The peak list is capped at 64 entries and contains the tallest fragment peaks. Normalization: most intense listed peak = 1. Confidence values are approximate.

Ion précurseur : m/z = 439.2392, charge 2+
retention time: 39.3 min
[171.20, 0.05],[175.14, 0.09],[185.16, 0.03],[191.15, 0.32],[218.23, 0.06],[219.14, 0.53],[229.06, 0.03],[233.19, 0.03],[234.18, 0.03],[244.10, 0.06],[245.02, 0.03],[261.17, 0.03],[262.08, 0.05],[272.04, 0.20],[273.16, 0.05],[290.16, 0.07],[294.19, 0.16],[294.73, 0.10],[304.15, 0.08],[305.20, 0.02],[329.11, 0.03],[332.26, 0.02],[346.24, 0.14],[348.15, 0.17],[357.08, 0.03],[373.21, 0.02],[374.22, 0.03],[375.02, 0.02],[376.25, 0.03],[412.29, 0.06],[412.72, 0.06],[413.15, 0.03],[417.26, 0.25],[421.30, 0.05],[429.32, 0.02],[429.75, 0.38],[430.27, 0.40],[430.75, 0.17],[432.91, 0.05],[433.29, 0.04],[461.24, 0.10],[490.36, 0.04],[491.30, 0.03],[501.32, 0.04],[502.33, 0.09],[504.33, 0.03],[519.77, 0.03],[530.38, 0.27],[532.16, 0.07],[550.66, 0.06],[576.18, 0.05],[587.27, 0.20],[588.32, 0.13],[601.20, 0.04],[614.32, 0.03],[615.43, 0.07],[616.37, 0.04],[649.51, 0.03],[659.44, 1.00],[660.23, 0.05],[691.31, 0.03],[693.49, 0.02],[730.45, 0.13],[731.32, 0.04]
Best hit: FAELAGAAK, very high
PTMs: none | Calculated monoisotopic mass: 876.4705 Da | Precursor error: -7.6 ppm | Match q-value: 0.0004 | Neutral mass: 876.464 Da | Residues the ladder does not order: G6-A7, A8-K9
Peak assignments: 659.44 y(7) | 219.14 b(2) | 430.27 p-H2O(2+) | 191.15 a(2) | 530.38 y(6) | 417.26 y(5) | 348.15 b(3) | 346.24 y(4) | 730.45 y(8) | 461.24 b(4) | 218.23 y(2) | 433.29 a(4) | 504.33 a(5)

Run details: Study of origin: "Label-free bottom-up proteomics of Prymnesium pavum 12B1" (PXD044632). The sample originates from Prymnesium parvum. The sample: strain: 12B1; material: lyophilized cell pellet; extract: tryptic peptides (urea/SDS lysate). Digested with trypsin. Setup: Orbitrap Fusion, CID. Expect fragment mass errors of up to 0.5 m/z.